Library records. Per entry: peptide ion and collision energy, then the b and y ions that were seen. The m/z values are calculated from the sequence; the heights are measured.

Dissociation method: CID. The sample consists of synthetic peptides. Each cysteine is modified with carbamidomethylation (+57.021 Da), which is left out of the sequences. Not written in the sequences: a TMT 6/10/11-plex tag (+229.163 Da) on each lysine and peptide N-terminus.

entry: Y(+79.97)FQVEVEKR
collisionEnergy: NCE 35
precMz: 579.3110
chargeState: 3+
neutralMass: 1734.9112
peaks:
  380.748: 100  # y4^2+
  266.692: 81  # y2^2+
  781.407: 49  # b8^2+
  976.438: 40  # b5
  445.269: 33  # y5^2+
  748.327: 29  # b3
  847.395: 20  # b4
  494.803: 18  # y6^2+
  1204.549: 15  # b7
  632.367: 13  # y8^2+
  331.213: 11  # y3^2+
  473.200: 10  # b1
  620.268: 9  # b2
  175.119: 6  # y1
  532.377: 6  # y2
  558.832: 6  # y7^2+
  760.488: 5  # y4
  1075.506: 5  # b6
  889.530: 4  # y5
  661.419: 2  # y3
  988.599: 1  # y6

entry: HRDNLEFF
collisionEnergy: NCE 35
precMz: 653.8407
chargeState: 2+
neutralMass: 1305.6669
peaks:
  571.301: 100  # b7^2+
  497.767: 90  # b6^2+
  638.357: 46  # b3
  523.330: 23  # b2
  994.527: 18  # b6
  376.704: 15  # b4^2+
  433.246: 13  # b5^2+
  313.155: 10  # y2
  367.229: 7  # b1
  940.452: 6  # y7
  442.197: 3  # y3
  752.400: 3  # b4
  865.484: 3  # b5
  1141.595: 2  # b7
  555.281: 1  # y4
  669.324: 1  # y5

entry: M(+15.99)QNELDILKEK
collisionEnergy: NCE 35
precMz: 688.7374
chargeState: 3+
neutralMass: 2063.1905
peaks:
  976.461: 100  # b6
  748.350: 50  # b4
  844.968: 50  # b10^2+

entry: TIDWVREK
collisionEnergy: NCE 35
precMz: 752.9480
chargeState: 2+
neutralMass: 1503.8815
peaks:
  559.329: 100  # b3
  946.567: 97  # y5
  473.787: 61  # y5^2+
  376.276: 42  # y1
  1129.620: 18  # b7
  505.318: 14  # y2
  1174.678: 13  # y7
  565.314: 12  # b7^2+
  1061.594: 11  # y6
  331.218: 10  # b1
  745.408: 10  # b4
  1000.578: 8  # b6
  844.477: 7  # b5
  444.302: 6  # b2
  587.843: 6  # y7^2+
  661.419: 6  # y3
  760.488: 6  # y4
  531.301: 5  # y6^2+
  500.793: 4  # b6^2+

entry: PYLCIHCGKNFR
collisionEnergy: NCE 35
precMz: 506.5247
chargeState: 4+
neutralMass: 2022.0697
peaks:
  574.303: 100  # y7^2+
  630.845: 32  # y8^2+
  383.205: 29  # y7^3+
  710.861: 24  # y9^2+
  763.401: 21  # b4
  603.370: 20  # b3
  425.758: 15  # y5^2+
  876.485: 15  # b5
  322.187: 6  # y2
  420.899: 5  # y8^3+
  474.243: 5  # y9^3+
  566.292: 5  # y11^3+
  587.291: 4  # b7^2+
  616.993: 4  # b11^3+
  848.934: 4  # y11^2+
  567.971: 3  # b10^3+
  767.403: 3  # y10^2+
  175.119: 2  # y1
  529.956: 2  # b9^3+
  397.248: 1  # y4^2+
  436.230: 1  # y3
  490.286: 1  # b2
  511.938: 1  # y10^3+
  615.802: 1  # b8^2+
  850.510: 1  # y5